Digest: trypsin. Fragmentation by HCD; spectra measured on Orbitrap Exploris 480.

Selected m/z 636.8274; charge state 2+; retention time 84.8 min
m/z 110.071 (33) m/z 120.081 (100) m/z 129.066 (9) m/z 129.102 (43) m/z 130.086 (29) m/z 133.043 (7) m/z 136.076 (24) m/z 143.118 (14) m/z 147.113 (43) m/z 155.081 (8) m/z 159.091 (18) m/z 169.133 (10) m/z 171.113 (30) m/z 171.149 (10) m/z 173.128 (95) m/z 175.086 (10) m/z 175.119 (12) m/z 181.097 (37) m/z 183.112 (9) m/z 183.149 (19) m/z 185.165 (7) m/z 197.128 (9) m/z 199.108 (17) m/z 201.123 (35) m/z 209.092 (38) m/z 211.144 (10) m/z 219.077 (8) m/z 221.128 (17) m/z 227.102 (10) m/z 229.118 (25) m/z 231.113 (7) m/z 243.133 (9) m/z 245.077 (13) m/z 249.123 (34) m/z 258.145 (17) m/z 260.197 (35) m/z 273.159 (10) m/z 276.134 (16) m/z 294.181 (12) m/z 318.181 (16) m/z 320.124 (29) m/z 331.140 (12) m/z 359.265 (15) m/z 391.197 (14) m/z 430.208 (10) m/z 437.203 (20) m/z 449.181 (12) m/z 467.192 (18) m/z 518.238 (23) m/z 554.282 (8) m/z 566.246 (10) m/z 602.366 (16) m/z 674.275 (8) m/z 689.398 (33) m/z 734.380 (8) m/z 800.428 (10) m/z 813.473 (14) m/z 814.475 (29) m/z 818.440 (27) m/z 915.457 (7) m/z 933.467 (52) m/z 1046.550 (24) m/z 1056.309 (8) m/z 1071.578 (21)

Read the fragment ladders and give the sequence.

The precursor has m/z 636.8274 and charge 2+, which gives a neutral mass of 1271.640 Da.

The y series is read from the C-terminus and starts from water plus a proton (19.018):
y1 147.113: +128.095 = K
y2 260.197: +113.084 = L/I
y3 359.265: +99.068 = V
y5 602.366: +243.101 = tentatively D + Q, or E + N, or G + W, order unknown
y6 689.398: +87.032 = S
y7 818.440: +129.042 = E
y8 933.467: +115.027 = D
y9 1046.550: +113.083 = L/I
Whole peptide (MH+) minus the last y ion: 226.10 = tentatively E + P, order unknown

That gives [226.10]LDES[243.101]VLK; these steps do not settle the rest. Mass does not tell L from I, so L stands for either.

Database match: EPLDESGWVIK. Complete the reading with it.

EP accounts for the 226.10 gap (calc. 226.095).
GW accounts for the 243.101 gap (calc. 243.101).
The peptide's calculated mass is 1271.640 Da.

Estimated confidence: almost certain, 99%
Interpreted peaks: [(147.113, "y1"), (260.197, "y2"), (359.265, "y3"), (602.366, "y5"), (689.398, "y6"), (818.440, "y7"), (933.467, "y8"), (1046.550, "y9"), (227.102, "b2"), (129.102, "y1-H2O"), (130.086, "y1-NH3"), (800.428, "y7-H2O"), (915.457, "y8-H2O"), (209.092, "b2-H2O"), (437.203, "b4-H2O"), (566.246, "b5-H2O"), (199.108, "a2"), (331.140, "internal SGW"), (430.208, "internal SGWV"), (159.091, "W immonium")]